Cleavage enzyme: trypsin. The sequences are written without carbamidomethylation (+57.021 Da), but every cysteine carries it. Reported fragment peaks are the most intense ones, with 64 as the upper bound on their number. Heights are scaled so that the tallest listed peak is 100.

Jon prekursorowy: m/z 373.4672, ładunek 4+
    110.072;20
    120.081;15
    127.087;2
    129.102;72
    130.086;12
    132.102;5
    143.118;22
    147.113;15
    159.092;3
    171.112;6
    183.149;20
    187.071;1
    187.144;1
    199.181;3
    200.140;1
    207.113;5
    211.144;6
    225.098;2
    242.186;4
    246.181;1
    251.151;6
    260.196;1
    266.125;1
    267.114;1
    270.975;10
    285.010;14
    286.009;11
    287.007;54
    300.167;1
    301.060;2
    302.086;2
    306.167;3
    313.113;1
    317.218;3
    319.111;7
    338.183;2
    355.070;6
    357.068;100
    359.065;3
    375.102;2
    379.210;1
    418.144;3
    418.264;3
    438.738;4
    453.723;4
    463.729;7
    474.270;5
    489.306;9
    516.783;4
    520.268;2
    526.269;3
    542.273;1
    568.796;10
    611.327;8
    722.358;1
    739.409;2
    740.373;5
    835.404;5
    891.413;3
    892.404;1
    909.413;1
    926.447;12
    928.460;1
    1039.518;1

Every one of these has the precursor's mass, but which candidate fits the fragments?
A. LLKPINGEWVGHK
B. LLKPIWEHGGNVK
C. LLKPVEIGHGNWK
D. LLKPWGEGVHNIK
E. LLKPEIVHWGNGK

B, that is, LLKPIWEHGGNVK.

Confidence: very high
Identified fragments:
110.072	Imm-H
129.102	y1-H2O
130.086	y1-NH3
147.113	y1
159.092	Imm-W
199.181	a2
246.181	y2
306.167	y6++
463.729	y8++
474.270	y5
520.268	y9++
526.269	internal-PIWE
568.796	y10++
611.327	y6
722.358	y7-H2O
740.373	y7
909.413	y8-NH3
926.447	y8